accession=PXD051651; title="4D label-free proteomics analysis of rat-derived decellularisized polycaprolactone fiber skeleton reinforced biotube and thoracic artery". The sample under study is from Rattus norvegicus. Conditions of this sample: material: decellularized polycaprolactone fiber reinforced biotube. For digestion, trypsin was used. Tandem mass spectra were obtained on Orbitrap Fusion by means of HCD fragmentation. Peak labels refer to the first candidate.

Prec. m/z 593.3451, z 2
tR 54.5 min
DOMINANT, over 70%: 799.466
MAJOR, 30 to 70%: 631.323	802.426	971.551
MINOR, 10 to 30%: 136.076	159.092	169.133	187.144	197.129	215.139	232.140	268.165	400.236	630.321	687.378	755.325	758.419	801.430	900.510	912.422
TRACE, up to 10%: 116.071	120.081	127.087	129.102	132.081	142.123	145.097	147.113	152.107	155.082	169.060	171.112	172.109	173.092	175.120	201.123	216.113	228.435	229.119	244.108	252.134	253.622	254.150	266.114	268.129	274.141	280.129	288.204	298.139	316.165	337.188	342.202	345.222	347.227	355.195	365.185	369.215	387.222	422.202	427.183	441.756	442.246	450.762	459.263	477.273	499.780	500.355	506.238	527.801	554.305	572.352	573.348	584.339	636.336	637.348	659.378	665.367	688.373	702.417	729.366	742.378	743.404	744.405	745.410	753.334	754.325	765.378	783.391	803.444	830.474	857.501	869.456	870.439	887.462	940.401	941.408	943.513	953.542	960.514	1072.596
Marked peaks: y1 +R 175.120, y2 +L 288.204, y4 +LV 500.355, y6 +SD 702.417, y7 +P 799.466, y7++ 400.236, y8 +T 900.510, y8++ 450.762, y9 +A 971.551, y10 +T 1072.596, b2 +LT 215.139, b4 +AT 387.222, y8-H2O++ 441.756, y8-NH3++ 442.246, y9-H2O 953.542, y9-H2O++ 477.273, y10-H2O++ 527.801, b2-H2O 197.129, b3-H2O 268.165, b4-H2O 369.215, a2 187.144, parent-H2O++ 584.339, internal TAT 274.141
Proposed peptide: LTATPSDLVLR
Confidence: 0.99
Modified residues: none
Molecular formula: C52H92N14O17
Theoretical neutral mass: 1184.6765 Da
Mass error: -0.7 ppm
Intensity explained: 40%
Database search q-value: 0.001
Residues the ladder does not order: S6-D7, L8-V9